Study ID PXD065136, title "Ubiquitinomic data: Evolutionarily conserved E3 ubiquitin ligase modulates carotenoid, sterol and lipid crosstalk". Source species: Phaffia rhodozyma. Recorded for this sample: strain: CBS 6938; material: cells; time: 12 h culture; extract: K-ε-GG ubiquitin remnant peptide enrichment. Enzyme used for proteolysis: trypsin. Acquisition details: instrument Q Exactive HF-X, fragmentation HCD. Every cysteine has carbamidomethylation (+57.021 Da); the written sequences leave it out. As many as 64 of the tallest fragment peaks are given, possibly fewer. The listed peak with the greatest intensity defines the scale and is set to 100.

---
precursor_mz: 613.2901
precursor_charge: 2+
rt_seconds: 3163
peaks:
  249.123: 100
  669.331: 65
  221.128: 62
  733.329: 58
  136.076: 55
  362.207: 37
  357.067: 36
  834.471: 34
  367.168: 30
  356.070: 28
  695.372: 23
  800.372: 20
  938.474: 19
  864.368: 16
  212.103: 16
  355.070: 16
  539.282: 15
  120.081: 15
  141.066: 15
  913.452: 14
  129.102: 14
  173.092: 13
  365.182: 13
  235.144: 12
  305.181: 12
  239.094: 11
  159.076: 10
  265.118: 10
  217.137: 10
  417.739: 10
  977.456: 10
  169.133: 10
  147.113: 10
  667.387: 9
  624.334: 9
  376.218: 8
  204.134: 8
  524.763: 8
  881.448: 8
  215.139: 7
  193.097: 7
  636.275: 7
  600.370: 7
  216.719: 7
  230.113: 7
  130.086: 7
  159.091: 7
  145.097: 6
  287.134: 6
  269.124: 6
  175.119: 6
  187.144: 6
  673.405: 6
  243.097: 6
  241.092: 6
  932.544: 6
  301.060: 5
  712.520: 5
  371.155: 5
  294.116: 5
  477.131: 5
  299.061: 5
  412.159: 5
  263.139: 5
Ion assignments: 120.081 is imm. F | 175.119 is y1+ | 221.128 is a2+ | 249.123 is b2+ | 362.207 is b3+ | 367.168 is y6++ | 636.275 is y5+ | 669.331 is y6-CH4SO+ | 733.329 is y6+ | 800.372 is y7-CH4SO+ | 864.368 is y7+ | 913.452 is y8-CH4SO+ | 977.456 is y8+
Top candidate: TFIMPGQEM(+15.99)R [0.98]
Modifications: oxidation on M9
Formula: C52H84N14O16S2
Precursor error: +2.1 ppm
Bond coverage: 5 of 9
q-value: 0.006
Protein match: Glutamate--tRNA ligase, mitochondrial (A0A0F7SPN7)
Neutral mass: 1224.566 Da
Residues the ladder does not order: T1-F2, G6-M9